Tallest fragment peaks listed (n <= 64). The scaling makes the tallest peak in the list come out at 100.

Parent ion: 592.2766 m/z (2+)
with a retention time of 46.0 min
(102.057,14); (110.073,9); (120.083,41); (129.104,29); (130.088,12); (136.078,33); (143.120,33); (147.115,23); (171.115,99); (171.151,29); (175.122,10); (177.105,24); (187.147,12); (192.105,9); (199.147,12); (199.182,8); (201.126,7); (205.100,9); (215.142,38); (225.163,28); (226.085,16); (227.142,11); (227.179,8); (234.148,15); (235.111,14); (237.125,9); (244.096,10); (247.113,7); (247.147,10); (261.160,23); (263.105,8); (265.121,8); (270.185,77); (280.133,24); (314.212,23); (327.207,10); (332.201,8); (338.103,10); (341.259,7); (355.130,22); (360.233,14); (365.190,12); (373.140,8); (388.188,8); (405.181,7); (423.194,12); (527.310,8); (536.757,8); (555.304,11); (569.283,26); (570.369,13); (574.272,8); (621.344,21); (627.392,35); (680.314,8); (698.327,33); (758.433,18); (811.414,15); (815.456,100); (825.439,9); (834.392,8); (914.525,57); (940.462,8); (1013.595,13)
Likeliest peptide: ENEIEGFMSK
Probability correct: 0.99
Other possibilities: none in contention
Formula: C50H78N12O19S | Monoisotopic mass: 1182.5227 Da | Share of listed intensity explained: 23% | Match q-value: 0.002 | Neutral mass: 1182.539 Da | Residues whose order the peaks leave open: E1-N2, G6-F7
Peak assignments:
a1: 102.057
immonium F: 120.083
y1-H2O: 129.104
y1-NH3: 130.088
y1: 147.115
b2-H2O: 226.085
y2: 234.148
b2: 244.096
b3-H2O: 355.130
y3: 365.190
b3: 373.140
y5: 569.283
y6-H2O: 680.314
y6: 698.327
y7: 811.414
y8: 940.462
Likely also present: VAVVGMGPIVNK (2+), giving b2 171.115, y2 261.160, b3 270.185, y5 570.369, y6 627.392, y7 758.433, y8 815.456, y9 914.525, y10 1013.595

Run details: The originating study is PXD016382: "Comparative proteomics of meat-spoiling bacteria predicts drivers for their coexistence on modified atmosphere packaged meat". Conditions of this sample: material: bacterial cells; medium: meat simulation medium; time: exponential growth phase. The digest was prepared with trypsin. MS instrument: Q Exactive HF-X | fragmentation: HCD.